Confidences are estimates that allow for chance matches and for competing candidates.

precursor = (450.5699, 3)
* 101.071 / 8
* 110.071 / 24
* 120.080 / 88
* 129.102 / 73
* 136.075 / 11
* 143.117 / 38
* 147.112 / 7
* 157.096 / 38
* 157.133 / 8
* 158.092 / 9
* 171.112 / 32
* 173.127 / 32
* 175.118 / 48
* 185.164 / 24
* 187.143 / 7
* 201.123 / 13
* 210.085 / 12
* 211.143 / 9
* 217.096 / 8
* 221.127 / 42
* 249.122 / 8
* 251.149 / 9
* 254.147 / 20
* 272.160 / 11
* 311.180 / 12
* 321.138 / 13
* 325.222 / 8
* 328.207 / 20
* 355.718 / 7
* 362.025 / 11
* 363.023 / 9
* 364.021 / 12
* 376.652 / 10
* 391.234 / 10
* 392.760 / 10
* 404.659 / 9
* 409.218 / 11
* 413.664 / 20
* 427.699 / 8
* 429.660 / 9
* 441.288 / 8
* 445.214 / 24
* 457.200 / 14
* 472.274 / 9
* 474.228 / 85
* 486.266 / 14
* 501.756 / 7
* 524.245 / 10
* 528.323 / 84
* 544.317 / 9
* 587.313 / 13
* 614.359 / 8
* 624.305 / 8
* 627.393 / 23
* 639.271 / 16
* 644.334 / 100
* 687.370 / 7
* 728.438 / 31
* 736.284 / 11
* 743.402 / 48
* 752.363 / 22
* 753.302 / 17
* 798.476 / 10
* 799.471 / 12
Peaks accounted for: 101.07 immonium Q, 110.07 immonium H, 120.08 immonium F, 136.08 immonium Y, 158.09 y1-17, 175.12 y1, 221.13 a2, 249.12 b2, 445.21 y7(2+), 501.76 y8(2+), 624.31 y5, 752.36 y6
Candidate: TFVLHQQYGTR - 99%
Elemental formula: C61H92N18O17
Error: -0.7 ppm
Bonds covered: 6 of 10
Order not fixed by the main ion series: T1-F2, Q7-T10

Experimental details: The protein sample was treated with trypsin for digestion. The instrument used was Q Exactive HF-X.